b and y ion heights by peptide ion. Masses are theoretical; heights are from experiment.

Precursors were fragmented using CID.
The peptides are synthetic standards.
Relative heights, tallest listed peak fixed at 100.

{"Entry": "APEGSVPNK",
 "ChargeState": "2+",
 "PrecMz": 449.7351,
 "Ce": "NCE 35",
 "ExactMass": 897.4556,
 "mz_values": [147.113, 169.097, 261.156, 298.140, 355.161, 358.208, 365.690, 414.217, 442.193, 457.277, 541.262, 544.309, 601.330, 730.373, 752.357, 827.426],
 "intensity_values": [3, 9, 1, 7, 4, 27, 2, 100, 7, 3, 9, 6, 30, 25, 2, 1],
 "label": ["y1", "b2", "y2", "b3", "b4", "y3", "y7++", "y8++", "b5", "y4", "b6", "y5", "y6", "y7", "b8", "y8"]}

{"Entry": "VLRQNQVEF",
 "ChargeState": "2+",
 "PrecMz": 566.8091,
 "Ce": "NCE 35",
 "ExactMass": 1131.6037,
 "mz_values": [166.086, 213.160, 295.129, 369.261, 370.214, 394.197, 419.748, 484.270, 497.319, 522.256, 611.362, 739.421, 764.357, 838.489, 920.458, 967.532],
 "intensity_values": [2, 1, 9, 5, 7, 6, 16, 100, 3, 2, 4, 18, 3, 55, 5, 9],
 "label": ["y1", "b2", "y2", "b3", "b6++", "y3", "b7++", "b8++", "b4", "y4", "b5", "b6", "y6", "b7", "y7", "b8"]}

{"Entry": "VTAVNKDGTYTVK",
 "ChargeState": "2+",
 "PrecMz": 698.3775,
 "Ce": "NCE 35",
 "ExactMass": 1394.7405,
 "mz_values": [201.123, 246.181, 272.160, 347.229, 371.229, 456.245, 485.272, 510.292, 513.267, 562.801, 575.791, 598.320, 611.340, 613.367, 648.843, 668.361, 728.394, 783.388, 785.415, 886.463, 911.483, 1025.526, 1049.526, 1124.595, 1150.574, 1195.632, 1249.642],
 "intensity_values": [2, 5, 8, 8, 11, 1, 7, 7, 16, 36, 7, 97, 5, 7, 61, 57, 29, 66, 4, 6, 45, 100, 9, 19, 10, 20, 20],
 "label": ["b2", "y2", "b3", "y3", "b4", "y8++", "b5", "y4", "y9++", "y10++", "b11++", "y11++", "y5", "b6", "y12++", "y6", "b7", "y7", "b8", "b9", "y8", "y9", "b10", "y10", "b11", "y11", "b12"]}

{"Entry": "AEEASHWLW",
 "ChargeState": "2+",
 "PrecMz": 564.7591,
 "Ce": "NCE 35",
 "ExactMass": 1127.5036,
 "mz_values": [201.087, 205.097, 318.181, 330.130, 401.167, 462.714, 464.719, 504.261, 625.258, 641.319, 728.352, 799.389, 811.337, 924.421, 928.431],
 "intensity_values": [4, 29, 4, 2, 1, 7, 2, 2, 3, 2, 4, 5, 6, 100, 10],
 "label": ["b2", "y1", "y2", "b3", "b4", "b8++", "y7++", "y3", "b6", "y4", "y5", "y6", "b7", "b8", "y7"]}

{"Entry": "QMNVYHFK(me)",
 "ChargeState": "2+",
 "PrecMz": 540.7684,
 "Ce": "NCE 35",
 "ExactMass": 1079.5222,
 "mz_values": [161.128, 260.106, 304.663, 308.197, 354.197, 374.149, 387.174, 411.219, 445.256, 460.708, 473.218, 476.739, 608.319, 636.281, 707.388, 773.340, 821.430, 920.408, 952.471],
 "intensity_values": [4, 12, 2, 20, 1, 5, 3, 10, 26, 2, 13, 100, 64, 4, 15, 7, 54, 7, 4],
 "label": ["y1", "b2", "y4++", "y2", "y5++", "b3", "b6++", "y6++", "y3", "b7++", "b4", "y7++", "y4", "b5", "y5", "b6", "y6", "b7", "y7"]}

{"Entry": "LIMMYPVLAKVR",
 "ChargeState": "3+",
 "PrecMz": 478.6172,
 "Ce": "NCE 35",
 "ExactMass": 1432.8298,
 "mz_values": [227.175, 358.216, 391.766, 538.818, 604.338, 660.880],
 "intensity_values": [8, 1, 2, 9, 100, 3],
 "label": ["b2", "b3", "y7++", "y9++", "y10++", "y11++"]}

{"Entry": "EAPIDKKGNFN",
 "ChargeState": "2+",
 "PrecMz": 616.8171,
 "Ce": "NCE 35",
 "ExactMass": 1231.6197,
 "mz_values": [280.129, 451.194, 516.777, 550.790, 552.296, 579.289, 707.383, 822.410, 935.495, 1032.547],
 "intensity_values": [3, 10, 100, 4, 18, 3, 14, 10, 3, 4],
 "label": ["y2", "y4", "y9++", "b10++", "y10++", "y5", "y6", "y7", "y8", "y9"]}

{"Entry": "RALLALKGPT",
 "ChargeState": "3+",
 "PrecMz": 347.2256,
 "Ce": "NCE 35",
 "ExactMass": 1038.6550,
 "mz_values": [120.066, 228.146, 258.163, 263.179, 274.140, 293.682, 319.721, 341.230, 383.769, 402.235, 406.766, 442.284, 454.314, 460.806, 515.319, 525.351, 586.356, 638.435],
 "intensity_values": [6, 13, 6, 9, 7, 9, 23, 100, 10, 6, 5, 2, 17, 16, 15, 6, 6, 2],
 "label": ["y1", "b2", "y5++", "b5++", "y3", "y6++", "b6++", "b3", "b7++", "y4", "y8++", "y9++", "b4", "b9++", "y5", "b5", "y6", "b6"]}

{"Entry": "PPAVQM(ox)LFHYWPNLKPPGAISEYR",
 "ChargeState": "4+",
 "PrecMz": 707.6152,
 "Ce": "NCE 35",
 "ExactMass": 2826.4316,
 "mz_values": [338.182, 398.203, 446.730, 467.225, 481.265, 493.277, 495.256, 519.266, 543.291, 554.257, 559.304, 597.646, 600.797, 613.652, 615.846, 640.312, 643.332, 646.003, 667.341, 672.867, 678.354, 692.355, 693.837, 697.361, 721.040, 721.394, 730.049, 738.378, 742.363, 753.396, 758.735, 779.061, 795.400, 799.385, 814.433, 821.747, 830.759, 854.770, 855.927, 878.449, 885.114, 892.452, 895.965, 900.465, 910.800, 919.974, 964.494, 968.501, 989.505, 1037.524, 1200.587, 1386.666],
 "intensity_values": [22, 3, 12, 1, 3, 3, 100, 16, 3, 9, 7, 3, 25, 4, 4, 15, 10, 10, 13, 7, 9, 62, 43, 6, 7, 21, 3, 6, 6, 7, 6, 3, 84, 32, 21, 6, 24, 9, 57, 7, 7, 28, 10, 12, 16, 74, 4, 3, 59, 4, 4, 12],
 "label": ["y2", "y7++", "y8++", "y3", "y13+++", "b5", "y9++", "b9++", "y14+++", "y4", "y10++", "y15+++", "b10++", "b15+++", "y11++", "b6", "y16+++", "b16+++", "y5", "y12++", "b17+++", "y17+++", "b11++", "b18+++", "b19+++", "y13++", "y18+++", "y6", "b12++", "b7", "b20+++", "y19+++", "y7", "b13++", "y14++", "y20+++", "b22+++", "y21+++", "b14++", "y22+++", "b23+++", "y8", "y15++", "b8", "y23+++", "b15++", "y16++", "b16++", "y9", "b9", "b10", "b11"]}

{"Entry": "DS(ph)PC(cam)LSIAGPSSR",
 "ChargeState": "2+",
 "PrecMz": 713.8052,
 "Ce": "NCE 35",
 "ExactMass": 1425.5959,
 "mz_values": [262.151, 283.033, 344.193, 349.183, 380.085, 444.251, 446.236, 503.257, 524.266, 540.116, 572.793, 574.294, 653.200, 656.292, 687.378, 740.232, 774.410, 853.316, 887.495, 924.353, 981.375, 1047.525, 1144.578, 1165.459, 1252.492],
 "intensity_values": [4, 2, 1, 2, 1, 3, 42, 100, 14, 14, 67, 91, 19, 37, 36, 2, 81, 4, 12, 16, 7, 2, 5, 2, 3],
 "label": ["y2", "b2", "y7++", "y3", "b3", "y9++", "y4", "y5", "y10++", "b4", "y11++", "y6", "b5", "y12++", "y7", "b6", "y8", "b7", "y9", "b8", "b9", "y10", "y11", "b11", "b12"]}

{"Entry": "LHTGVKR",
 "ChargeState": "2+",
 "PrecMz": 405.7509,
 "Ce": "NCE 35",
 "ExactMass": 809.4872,
 "mz_values": [175.119, 205.113, 230.156, 251.150, 280.679, 303.214, 349.209, 352.198, 459.304, 508.288, 560.352, 636.383, 697.410],
 "intensity_values": [13, 3, 1, 75, 2, 3, 36, 11, 21, 5, 100, 5, 1],
 "label": ["y1", "b4++", "y4++", "b2", "y5++", "y2", "y6++", "b3", "y4", "b5", "y5", "b6", "y6"]}

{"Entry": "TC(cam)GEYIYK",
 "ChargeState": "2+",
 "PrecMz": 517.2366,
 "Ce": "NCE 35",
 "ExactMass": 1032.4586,
 "mz_values": [262.086, 310.176, 423.260, 448.150, 466.713, 586.324, 715.366, 724.297, 772.388, 887.360, 932.418],
 "intensity_values": [23, 8, 2, 2, 18, 6, 3, 3, 100, 2, 4],
 "label": ["b2", "y2", "y3", "b4", "y7++", "y4", "y5", "b6", "y6", "b7", "y7"]}

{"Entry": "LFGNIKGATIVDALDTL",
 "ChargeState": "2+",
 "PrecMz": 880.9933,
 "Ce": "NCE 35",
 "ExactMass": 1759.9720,
 "mz_values": [348.177, 401.235, 432.224, 461.261, 508.300, 532.298, 545.308, 557.835, 615.348, 647.325, 650.867, 673.403, 707.409, 722.406, 730.425, 746.393, 750.917, 764.922, 801.462, 815.446, 824.451, 859.477, 902.509, 960.525, 1015.594, 1088.583, 1114.662, 1216.678, 1229.689, 1300.726, 1329.762, 1413.810, 1500.827, 1528.837],
 "intensity_values": [1, 2, 2, 2, 1, 3, 7, 1, 16, 7, 22, 5, 13, 1, 2, 15, 6, 52, 16, 100, 2, 6, 9, 4, 30, 4, 37, 6, 16, 18, 2, 17, 2, 4],
 "label": ["y3", "b8++", "b4", "y4", "b10++", "y5", "b5", "b11++", "b12++", "y6", "b13++", "b6", "b14++", "y14++", "b7", "y7", "y15++", "b15++", "b8", "b16++", "y16++", "y8", "b9", "y9", "b10", "y11", "b11", "y12", "b12", "b13", "y13", "b14", "y15", "b15"]}

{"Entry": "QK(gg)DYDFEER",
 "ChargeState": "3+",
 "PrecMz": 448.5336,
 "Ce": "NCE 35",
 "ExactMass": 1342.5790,
 "mz_values": [290.640, 304.162, 348.153, 382.664, 429.685, 433.204, 520.720, 580.273, 764.321],
 "intensity_values": [4, 3, 1, 3, 100, 11, 2, 4, 1],
 "label": ["y4++", "y2", "y5++", "b5++", "y6++", "y3", "b7++", "y4", "b5"]}